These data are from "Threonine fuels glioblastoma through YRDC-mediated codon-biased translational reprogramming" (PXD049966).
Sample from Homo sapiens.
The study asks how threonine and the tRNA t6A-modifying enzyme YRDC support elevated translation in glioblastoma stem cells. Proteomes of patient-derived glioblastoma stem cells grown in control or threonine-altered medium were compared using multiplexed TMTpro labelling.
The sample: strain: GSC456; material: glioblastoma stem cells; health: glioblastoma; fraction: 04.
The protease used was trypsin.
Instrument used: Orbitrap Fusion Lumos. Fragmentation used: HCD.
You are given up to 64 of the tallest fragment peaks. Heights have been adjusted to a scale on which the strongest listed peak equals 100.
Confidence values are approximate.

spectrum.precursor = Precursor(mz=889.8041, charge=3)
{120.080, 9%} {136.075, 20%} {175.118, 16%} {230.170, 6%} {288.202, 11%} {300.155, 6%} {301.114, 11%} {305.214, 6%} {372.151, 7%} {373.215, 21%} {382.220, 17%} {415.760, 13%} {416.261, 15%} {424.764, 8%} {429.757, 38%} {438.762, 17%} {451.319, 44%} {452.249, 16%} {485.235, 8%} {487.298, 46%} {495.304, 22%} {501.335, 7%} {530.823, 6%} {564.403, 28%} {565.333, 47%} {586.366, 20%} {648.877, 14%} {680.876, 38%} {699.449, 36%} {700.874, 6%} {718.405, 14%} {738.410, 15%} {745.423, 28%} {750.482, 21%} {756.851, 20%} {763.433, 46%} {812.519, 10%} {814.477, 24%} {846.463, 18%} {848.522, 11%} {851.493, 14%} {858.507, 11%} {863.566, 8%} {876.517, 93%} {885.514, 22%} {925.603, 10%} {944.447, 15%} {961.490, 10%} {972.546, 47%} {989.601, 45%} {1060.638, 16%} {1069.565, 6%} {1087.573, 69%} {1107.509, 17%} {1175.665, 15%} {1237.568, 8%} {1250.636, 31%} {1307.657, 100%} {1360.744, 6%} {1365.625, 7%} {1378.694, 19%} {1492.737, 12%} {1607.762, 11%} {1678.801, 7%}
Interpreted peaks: [(175.118, "y(1) +R"), (288.202, "y(2) +L"), (416.261, "y(3) +Q"), (487.298, "y(4) +A"), (586.366, "y(5) +V"), (699.449, "y(6) +L"), (814.477, "y(7) +D"), (885.514, "y(8) +A"), (972.546, "y(9) +S"), (1087.573, "y(10) +D"), (1250.636, "y(11) +Y"), (1307.657, "y(12) +G"), (1378.694, "y(13) +A"), (1492.737, "y(14) +N"), (1607.762, "y(15) +D"), (1678.801, "y(16) +A"), (452.249, "b(1) +[TMTpro]-M[Oxidation]"), (565.333, "b(2) +L"), (763.433, "b(4) +PT"), (876.517, "b(5) +I"), (989.601, "b(6) +I"), (1060.638, "b(7) +A"), (1175.665, "b(8) +D"), (1360.744, "b(10) +NA"), (1069.565, "y(10)-H2O"), (501.335, "b(2)-CH4SO"), (745.423, "b(4)-H2O"), (812.519, "b(5)-CH4SO"), (858.507, "b(5)-H2O"), (925.603, "b(6)-CH4SO"), (848.522, "a(5)"), (300.155, "IAD internal"), (301.114, "ADN internal"), (372.151, "ADNA internal"), (136.075, "imm(Y)"), (305.214, "cleaved tag")]
Top hit: [TMTpro]-M[Oxidation]LPTIIADNAGYDSADLVAQLR
Reliability: near certain
PTMs: a TMTpro tag on the N-terminus and oxidation on M1; Elemental formula: C110[13C]7H192N28[15N]2O38S; Monoisotopic mass: 2666.3910 Da; Mass error: -0.2 ppm; Intensity explained: 66%; Cleavages seen: 20 of 21; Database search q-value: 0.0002; Protein match: T-complex protein 1 subunit beta (CCT2, P78371); Taxon: Homo sapiens; Observed mass: 2666.390 Da; Stretches of unproven order: P3-T4